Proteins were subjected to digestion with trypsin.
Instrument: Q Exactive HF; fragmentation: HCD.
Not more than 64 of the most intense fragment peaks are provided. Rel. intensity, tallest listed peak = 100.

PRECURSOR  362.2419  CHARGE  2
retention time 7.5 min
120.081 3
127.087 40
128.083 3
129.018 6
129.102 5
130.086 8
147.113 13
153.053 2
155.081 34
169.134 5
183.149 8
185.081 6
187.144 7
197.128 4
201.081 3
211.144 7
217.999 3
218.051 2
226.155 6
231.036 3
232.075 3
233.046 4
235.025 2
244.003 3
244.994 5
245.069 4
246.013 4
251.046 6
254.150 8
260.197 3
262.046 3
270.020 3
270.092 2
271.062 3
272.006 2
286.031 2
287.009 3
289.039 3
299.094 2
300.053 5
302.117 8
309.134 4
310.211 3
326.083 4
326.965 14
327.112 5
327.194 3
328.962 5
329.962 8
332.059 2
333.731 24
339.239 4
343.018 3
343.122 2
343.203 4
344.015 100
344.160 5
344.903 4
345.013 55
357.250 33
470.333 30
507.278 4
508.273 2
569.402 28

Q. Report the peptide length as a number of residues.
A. Residues: 7.

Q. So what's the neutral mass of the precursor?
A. Neutral mass = 2 × (m/z − 1.00728) = 722.469 Da.

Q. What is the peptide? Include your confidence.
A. GPVLPIK
Confidence: near certain, 99%
Also possible: none

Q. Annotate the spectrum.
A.
127.087	a2
129.102	y1-H2O
130.086	y1-NH3
147.113	y1
155.081	b2
226.155	a3
254.150	b3
260.197	y2
310.211	internal PVL
333.731	y6++
339.239	y3-H2O
357.250	y3
470.333	y4
569.402	y5